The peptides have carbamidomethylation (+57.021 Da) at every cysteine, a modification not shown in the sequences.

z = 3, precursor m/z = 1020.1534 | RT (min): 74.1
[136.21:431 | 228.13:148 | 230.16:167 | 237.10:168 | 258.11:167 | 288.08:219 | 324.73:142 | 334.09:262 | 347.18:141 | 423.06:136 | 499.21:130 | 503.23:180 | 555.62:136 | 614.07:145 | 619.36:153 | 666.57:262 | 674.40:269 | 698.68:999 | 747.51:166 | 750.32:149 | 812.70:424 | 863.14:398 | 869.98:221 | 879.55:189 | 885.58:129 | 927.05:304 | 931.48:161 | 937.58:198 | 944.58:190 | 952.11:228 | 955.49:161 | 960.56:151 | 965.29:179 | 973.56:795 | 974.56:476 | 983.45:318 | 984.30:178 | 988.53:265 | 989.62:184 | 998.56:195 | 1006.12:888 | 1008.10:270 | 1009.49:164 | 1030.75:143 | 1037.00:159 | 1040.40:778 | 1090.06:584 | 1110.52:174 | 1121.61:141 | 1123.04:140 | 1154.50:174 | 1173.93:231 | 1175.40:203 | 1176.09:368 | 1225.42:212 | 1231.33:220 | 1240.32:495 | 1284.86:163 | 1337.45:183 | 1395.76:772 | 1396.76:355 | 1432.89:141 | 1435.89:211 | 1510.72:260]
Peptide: STYGK[Carbamyl]EGDVLNLDIDPSTHPAWTGGEQK
Certainty: tentative, 40%
Measured neutral mass: 3057.438 Da
Labelled peaks: 136.21 [imm(Y)], 258.11 [y2-NH3], 334.09 [b3-H2O], 619.36 [y6], 698.68 [y13^2], 812.70 [y15^2], 869.98 [y16^2], 955.49 [y9-H2O], 973.56 [y9], 974.56 [y9 13C], 983.45 [y18^2], 1040.40 [y19^2], 1110.52 [y10], 1231.33 [y23-H2O^2], 1240.32 [y23^2], 1395.76 [y13], 1396.76 [y13 13C], 1435.89 [y26^2 or b13], 1510.72 [y14]

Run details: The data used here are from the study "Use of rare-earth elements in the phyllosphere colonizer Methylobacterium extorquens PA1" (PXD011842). Organism of origin: Methylorubrum extorquens PA1. Sample conditions: strain: PA1; material: bacterial cells. Digestion was done with trypsin. Run on Orbitrap Fusion, fragmented with HCD. Low-resolution MS/MS; allow 0.5 m/z on fragment masses.